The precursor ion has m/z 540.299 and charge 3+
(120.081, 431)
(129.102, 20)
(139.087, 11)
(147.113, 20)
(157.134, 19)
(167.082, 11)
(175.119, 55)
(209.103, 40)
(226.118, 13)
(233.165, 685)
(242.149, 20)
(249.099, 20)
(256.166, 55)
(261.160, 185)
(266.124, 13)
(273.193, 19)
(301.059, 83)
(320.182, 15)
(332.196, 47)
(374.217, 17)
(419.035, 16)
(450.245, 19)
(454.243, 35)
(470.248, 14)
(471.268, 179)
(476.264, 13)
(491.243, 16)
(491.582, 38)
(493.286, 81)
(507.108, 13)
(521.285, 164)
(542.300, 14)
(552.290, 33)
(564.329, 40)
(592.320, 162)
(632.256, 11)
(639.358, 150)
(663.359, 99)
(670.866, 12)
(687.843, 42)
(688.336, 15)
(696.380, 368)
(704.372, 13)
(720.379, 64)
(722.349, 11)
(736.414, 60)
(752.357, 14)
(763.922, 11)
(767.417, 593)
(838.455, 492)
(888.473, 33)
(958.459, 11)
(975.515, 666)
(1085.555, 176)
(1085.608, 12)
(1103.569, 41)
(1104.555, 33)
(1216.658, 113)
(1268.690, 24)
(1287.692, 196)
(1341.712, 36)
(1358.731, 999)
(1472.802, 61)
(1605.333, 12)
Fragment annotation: imm. F = 120.081; y1 = 175.119; internal HA = 209.103; internal AGP = 226.118; a2 = 233.165; internal LQ = 242.149; internal IAA = 256.166; b2 = 261.160; internal QH = 266.124; y6 2+ = 320.182; b3 = 332.196; y3 = 374.217; internal ALQH = 450.245; y4-NH3 = 454.243; y4 = 471.268; y5 = 542.300; y11 2+ = 552.290; y6 = 639.358; y7 = 696.380; y15 2+ = 736.414; y8 = 767.417; y9 = 838.455; y10 = 975.515; y11 = 1103.569; y12 = 1216.658; y13 = 1287.692; y14-NH3 = 1341.712; y14 = 1358.731
Interpretation: FIAALQHAAGPAPAQR, probability 0.99
Mods: none; Formula: C73H115N23O19; Intensity explained: 80%; Bond coverage: 14 of 15; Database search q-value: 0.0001; From protein: Prolyl endopeptidase (LOC113496371, A0A7E5VSN9); Protein's organism: Trichoplusia ni; Measured neutral mass: 1617.875 Da; Order taken from the database: A14-Q15

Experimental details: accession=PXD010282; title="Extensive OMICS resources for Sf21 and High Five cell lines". The study covers Spodoptera frugiperda and Trichoplusia ni. Peptides were generated by digestion with trypsin. Multiply charged fragments may be listed at their singly charged m/z, since the data were charge-deconvoluted.